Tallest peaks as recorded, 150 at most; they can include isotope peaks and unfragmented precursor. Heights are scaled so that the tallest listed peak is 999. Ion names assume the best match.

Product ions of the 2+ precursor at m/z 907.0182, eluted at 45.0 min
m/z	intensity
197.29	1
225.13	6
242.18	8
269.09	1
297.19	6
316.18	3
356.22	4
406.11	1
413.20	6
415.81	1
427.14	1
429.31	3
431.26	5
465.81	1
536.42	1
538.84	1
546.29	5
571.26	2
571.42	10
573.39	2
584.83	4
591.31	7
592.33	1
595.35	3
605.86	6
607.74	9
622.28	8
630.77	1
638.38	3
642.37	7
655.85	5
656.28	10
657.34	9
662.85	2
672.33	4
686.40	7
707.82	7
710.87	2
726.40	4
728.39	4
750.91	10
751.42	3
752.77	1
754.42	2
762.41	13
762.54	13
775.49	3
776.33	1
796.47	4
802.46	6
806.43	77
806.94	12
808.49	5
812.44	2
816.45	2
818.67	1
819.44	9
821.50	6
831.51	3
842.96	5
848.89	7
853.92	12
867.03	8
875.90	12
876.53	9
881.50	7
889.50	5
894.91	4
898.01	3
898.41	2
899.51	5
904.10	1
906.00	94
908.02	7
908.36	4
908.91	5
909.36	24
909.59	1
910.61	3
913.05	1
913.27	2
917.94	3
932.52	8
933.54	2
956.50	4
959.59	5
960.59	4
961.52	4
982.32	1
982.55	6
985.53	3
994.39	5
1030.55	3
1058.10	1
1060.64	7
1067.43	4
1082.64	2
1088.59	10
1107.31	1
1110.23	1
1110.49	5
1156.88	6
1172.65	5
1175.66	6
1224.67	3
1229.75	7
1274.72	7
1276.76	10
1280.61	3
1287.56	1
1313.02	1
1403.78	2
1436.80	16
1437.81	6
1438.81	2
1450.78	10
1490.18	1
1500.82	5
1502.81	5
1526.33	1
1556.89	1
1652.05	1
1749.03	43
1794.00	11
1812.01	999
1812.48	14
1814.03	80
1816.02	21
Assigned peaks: 592.33 is y5, 819.44 is y7 +NI, 932.52 is y8 +L, 1060.64 is y9 +K, 1175.66 is y10 +D, 1274.72 is y11 +V, 1403.78 is y12 +E, 1500.82 is y13 +P, 750.91 is y13^2, 638.38 is b6, 881.50 is b8 +DK, 898.01 is prec-18^2
Leading candidate: ALKPEVDKLNIM[Oxidation]AAKR
Match probability: 0.60
Alternative assignments: nothing close
Neutral mass: 1812.022 Da

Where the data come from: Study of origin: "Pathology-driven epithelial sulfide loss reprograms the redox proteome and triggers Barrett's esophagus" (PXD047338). Derived from Homo sapiens. The sample: material: esophageal biopsy. Proteins were subjected to digestion with trypsin. The mass spectrometer was timsTOF Pro 2.